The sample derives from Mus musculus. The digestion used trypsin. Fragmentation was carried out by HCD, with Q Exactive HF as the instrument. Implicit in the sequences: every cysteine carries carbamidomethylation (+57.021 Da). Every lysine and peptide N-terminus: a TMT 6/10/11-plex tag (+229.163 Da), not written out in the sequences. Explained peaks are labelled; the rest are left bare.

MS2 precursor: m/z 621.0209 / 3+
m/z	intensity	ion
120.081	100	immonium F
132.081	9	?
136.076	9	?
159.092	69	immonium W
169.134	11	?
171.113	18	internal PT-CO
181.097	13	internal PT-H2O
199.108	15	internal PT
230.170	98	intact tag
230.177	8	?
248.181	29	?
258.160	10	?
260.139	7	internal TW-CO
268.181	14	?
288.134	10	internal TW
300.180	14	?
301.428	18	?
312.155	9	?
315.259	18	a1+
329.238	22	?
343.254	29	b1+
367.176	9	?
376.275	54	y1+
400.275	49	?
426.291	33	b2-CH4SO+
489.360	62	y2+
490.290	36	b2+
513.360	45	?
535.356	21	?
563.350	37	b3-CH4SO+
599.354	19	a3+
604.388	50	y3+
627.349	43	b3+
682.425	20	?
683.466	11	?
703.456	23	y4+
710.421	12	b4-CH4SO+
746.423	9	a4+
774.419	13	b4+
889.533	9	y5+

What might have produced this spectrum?
1. IM[Oxidation]HFPTWVDLK, 99%

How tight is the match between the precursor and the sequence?
Since the calculated m/z is 621.0197, the error works out to +1.9 ppm.

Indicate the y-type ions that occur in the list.
y1, y2, y3, y4 and y5.

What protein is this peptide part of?
ATP-dependent RNA helicase DDX1 (Ddx1, Q91VR5), residues 422 to 432.